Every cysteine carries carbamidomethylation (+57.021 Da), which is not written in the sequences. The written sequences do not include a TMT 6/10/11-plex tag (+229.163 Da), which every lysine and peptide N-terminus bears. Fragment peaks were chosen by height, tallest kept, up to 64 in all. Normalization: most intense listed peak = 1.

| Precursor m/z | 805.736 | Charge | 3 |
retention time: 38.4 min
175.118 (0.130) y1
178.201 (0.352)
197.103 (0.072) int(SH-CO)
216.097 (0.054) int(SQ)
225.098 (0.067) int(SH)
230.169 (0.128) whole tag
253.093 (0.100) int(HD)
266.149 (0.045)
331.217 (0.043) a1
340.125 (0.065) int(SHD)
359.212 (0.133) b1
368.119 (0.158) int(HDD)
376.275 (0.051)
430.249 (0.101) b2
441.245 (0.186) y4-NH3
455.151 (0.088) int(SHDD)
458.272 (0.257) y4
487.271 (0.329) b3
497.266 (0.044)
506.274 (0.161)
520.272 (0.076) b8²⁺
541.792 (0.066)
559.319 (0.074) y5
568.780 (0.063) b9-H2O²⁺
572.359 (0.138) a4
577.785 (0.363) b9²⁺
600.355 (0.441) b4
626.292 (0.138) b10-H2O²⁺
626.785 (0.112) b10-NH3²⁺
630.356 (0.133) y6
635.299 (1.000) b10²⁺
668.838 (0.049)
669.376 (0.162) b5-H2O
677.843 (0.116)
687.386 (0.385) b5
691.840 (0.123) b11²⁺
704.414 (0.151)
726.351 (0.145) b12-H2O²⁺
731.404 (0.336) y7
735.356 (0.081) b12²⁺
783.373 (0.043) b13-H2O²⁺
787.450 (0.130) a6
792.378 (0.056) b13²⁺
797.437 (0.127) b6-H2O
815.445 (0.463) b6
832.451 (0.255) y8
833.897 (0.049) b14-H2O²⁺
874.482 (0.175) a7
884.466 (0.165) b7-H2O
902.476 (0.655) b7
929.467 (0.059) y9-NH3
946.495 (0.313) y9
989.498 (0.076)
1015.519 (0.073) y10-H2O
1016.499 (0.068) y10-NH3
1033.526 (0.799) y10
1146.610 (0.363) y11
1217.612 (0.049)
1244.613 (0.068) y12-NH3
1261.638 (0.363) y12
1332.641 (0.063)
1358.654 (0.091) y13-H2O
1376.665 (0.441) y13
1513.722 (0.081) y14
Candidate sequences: {"EAGLSQSHDDLSNTTATPSVR": "99%"}
Modified residues: only the fixed ones
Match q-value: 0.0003
Residues whose order the peaks leave open: P18-V20

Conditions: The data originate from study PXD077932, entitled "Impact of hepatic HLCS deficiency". The analysed material came from Mus musculus. The sample was digested using trypsin. Spectra from Orbitrap Fusion Lumos, fragmentation method HCD.